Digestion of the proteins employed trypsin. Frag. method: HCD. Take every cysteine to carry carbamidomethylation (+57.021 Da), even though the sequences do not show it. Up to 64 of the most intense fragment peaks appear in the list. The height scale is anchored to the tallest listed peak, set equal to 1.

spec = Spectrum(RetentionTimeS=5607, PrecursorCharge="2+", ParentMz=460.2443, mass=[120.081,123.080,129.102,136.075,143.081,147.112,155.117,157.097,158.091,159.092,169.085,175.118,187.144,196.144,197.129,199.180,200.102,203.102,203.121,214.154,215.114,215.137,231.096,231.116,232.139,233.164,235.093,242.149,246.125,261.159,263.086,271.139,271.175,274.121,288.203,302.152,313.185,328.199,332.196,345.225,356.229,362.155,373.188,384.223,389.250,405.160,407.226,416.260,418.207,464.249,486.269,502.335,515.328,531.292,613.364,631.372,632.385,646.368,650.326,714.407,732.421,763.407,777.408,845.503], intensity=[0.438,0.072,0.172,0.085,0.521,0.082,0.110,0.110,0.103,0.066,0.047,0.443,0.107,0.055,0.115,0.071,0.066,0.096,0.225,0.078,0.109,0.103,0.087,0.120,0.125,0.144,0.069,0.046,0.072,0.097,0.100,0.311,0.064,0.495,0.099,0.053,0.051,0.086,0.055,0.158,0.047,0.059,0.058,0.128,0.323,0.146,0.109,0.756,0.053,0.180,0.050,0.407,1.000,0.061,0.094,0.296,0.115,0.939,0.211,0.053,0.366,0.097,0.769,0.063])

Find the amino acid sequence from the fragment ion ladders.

The precursor m/z of 460.2443 at charge 2+ translates to a neutral mass of 918.474 Da.

y series, read from the C-terminus, beginning at water plus a proton (19.018):
y1 175.118: +156.100 = R
y2 232.139: +57.021 = G
y3 345.225: +113.086 = L/I
y4 416.260: +71.035 = A
y5 515.328: +99.068 = V
y6 646.368: +131.040 = M
y7 777.408: +131.040 = M
Remaining mass between the last y ion and MH+: 142.07 = possibly A + A

b series, read from the N-terminus, starting from a proton (1.007):
b ion 143.081: +142.074 = possibly A + A
b ion 274.121: +131.040 = M
b ion 405.160: +131.039 = M

Partial sequence: [gap 142.074]MMVALGR. Read L as L or I.

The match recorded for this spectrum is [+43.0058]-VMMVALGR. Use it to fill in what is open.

[+43.0058]-V weighs 142.074, for the gap of 142.074.
Calculated mass 918.478 Da; observed 918.474 Da.

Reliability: 99%
Identified fragments: 143.081 b_1, 158.091 y_1-NH3, 175.118 y_1, 203.121 int MV-CO, 215.114 y_2-NH3, 231.116 int MV, 232.139 y_2, 235.093 int MM-CO, 242.149 int ALG, 246.125 a_2, 263.086 int MM, 274.121 b_2, 302.152 int MVA, 328.199 y_3-NH3, 345.225 y_3, 362.155 int MMV, 405.160 b_3, 416.260 y_4, 515.328 y_5, 646.368 y_6, 777.408 y_7